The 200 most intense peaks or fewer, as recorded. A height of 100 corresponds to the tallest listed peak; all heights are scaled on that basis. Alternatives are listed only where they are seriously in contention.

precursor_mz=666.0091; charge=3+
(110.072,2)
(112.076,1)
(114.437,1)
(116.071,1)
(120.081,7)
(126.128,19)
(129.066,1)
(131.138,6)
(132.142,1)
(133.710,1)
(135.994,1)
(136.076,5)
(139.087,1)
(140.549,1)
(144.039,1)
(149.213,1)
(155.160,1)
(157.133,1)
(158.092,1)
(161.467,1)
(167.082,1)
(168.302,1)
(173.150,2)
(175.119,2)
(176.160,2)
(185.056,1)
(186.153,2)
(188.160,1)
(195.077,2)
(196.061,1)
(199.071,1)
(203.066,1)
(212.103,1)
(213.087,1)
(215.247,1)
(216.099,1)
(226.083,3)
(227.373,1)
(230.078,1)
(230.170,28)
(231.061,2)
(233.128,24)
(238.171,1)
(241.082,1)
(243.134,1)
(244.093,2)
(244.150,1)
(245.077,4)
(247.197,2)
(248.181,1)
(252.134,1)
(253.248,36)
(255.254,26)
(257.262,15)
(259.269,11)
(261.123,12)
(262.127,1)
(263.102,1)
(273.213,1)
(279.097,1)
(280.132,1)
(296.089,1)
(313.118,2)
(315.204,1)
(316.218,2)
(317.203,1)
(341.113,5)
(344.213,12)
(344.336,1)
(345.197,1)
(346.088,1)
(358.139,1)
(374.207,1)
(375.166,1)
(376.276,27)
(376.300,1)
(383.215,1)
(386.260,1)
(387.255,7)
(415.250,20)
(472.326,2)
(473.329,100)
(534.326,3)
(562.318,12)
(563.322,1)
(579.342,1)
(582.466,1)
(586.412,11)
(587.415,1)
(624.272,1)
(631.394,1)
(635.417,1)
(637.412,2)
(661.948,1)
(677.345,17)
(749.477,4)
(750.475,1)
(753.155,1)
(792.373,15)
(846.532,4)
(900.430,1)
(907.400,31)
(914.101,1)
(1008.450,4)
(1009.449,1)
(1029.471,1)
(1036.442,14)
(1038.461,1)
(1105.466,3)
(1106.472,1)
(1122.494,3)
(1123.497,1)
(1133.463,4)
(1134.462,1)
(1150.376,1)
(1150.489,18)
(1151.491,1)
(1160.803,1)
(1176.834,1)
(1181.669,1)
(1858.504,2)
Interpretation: (tmt)-NAFDDDENPYLPK(tmt) [secure]
Molecular formula: C84[13C]8H136N18[15N]2O29; Calculated monoisotopic mass: 1994.9991 Da; Error: +3.2 ppm; Protein match: Asparagine synthetase [glutamine-hydrolyzing] (KIW84_052709, A0A9D5ACB3); Precursor neutral mass: 1995.005 Da
Fragment assignments: 473.329 = y2, 907.400 = b6, 230.170 = cleaved tag, 376.276 = y1, 233.128 = PY-CO internal, 415.250 = b2, 126.128 = reporter ion, 1150.489 = b8, 677.345 = b4, 792.373 = b5, 1036.442 = b7, 344.213 = b1, 562.318 = b3, 261.123 = PY internal, 586.412 = y3, 387.255 = a2, 120.081 = immonium F, 131.138 = reporter ion, 136.076 = immonium Y, 1133.463 = b8-NH3, 1008.450 = a7, 245.077 = DE internal, 846.532 = y5, 749.477 = y4, 1122.494 = a8, 534.326 = a3, 226.083 = EN-H2O internal, 316.218 = a1, 231.061 = DD internal, 244.093 = EN internal, 212.103 = NP internal, 262.127 = PY internal M+1, 346.088 = DDD internal, 1009.449 = a7 M+1, 375.166 = NPY internal, 374.207 = PYL internal, 587.415 = y3 M+1, 1123.497 = a8 M+1, 1134.462 = b8-NH3 M+1, 263.102 = FD internal, 203.066 = DD-CO internal, 1151.491 = b8 M+1, 216.099 = EN-CO internal, 750.475 = y4 M+1, 563.322 = b3 M+1, 132.142 = reporter ion M+1

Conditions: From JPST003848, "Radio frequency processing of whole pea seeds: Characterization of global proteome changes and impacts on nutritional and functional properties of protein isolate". Sample source (organism): Lathyrus oleraceus subsp. oleraceus. Conditions of this sample: material: seed protein isolate. Protein cleavage by trypsin. Spectra from Q Exactive.